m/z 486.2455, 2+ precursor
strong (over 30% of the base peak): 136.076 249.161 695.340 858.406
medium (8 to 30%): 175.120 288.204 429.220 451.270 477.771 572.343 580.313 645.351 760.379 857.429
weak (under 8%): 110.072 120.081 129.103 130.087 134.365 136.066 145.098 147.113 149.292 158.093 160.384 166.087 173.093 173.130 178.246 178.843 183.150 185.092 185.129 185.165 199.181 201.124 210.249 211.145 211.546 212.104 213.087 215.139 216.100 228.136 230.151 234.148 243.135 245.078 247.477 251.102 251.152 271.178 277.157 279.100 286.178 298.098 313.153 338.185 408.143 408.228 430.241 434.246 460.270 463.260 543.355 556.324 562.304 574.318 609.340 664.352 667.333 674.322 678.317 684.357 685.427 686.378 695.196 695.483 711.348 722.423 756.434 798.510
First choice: LYDEYLR [near certain, 99%]
Elemental formula: C45H66N10O14 | Share of listed intensity explained: 58% | Protein: Acetoacetyl-CoA synthetase (sur-5, Q21166) | Taxon: Caenorhabditis elegans | Order not fixed by the main ion series: none
Assigned peaks: {"Y immonium": 136.076, "y1-NH3": 158.093, "y1": 175.120, "internal DE": 245.078, "a2": 249.161, "internal YD-CO": 251.102, "y2-NH3": 271.178, "b2": 277.157, "internal YD": 279.100, "y2": 288.204, "internal YDE": 408.143, "y3-NH3": 434.246, "y3": 451.270, "y4-H2O": 562.304, "y4": 580.313, "y5-NH3": 678.317, "y5": 695.340, "y6": 858.406}

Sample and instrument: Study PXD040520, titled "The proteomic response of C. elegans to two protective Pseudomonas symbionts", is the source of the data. Sample species: Caenorhabditis elegans. Experimental condition: material: whole body; genotype: wild type; treatment: Pseudomonas lurida MYb11; time: 12 h post L4 (young adult); medium: peptone-free medium plates. The digest was prepared with trypsin. Fragment spectra were generated by HCD and measured on Orbitrap Fusion Lumos.